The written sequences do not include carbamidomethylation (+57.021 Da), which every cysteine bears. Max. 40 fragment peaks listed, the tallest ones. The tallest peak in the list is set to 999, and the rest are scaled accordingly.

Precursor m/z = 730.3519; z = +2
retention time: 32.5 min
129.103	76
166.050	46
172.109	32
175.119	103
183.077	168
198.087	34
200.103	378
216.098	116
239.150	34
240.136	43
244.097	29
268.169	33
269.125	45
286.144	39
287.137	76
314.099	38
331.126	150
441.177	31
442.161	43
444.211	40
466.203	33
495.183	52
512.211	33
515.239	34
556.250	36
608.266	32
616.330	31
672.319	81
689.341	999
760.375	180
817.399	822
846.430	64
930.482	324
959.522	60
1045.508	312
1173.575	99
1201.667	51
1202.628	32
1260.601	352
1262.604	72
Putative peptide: AQSQDLGAPGSCLR
P(correct): 99%
Other possibilities: n/a
Elemental formula: C58H98N20O22S
Theoretical neutral mass: 1458.6885 Da
Mass error: +0.5 ppm
Intensity explained: 83%
Cleavages seen: 8 of 13
Precursor neutral mass: 1458.689 Da
Peak assignments: 172.11 = a2 | 175.12 = y1 | 183.08 = b2-NH3 | 198.09 = internal QS-H2O | 200.10 = b2 | 216.10 = internal QS | 269.13 = b3-H2O | 287.14 = b3 | 331.13 = internal SQD | 444.21 = internal SQDL | 512.21 = b5-H2O | 672.32 = y6-NH3 | 689.34 = y6 | 760.38 = y7 | 817.40 = y8 | 930.48 = y9 | 1045.51 = y10 | 1173.58 = y11 | 1260.60 = y12

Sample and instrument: Protease for the digest: trypsin. These spectra were measured on Q Exactive HF.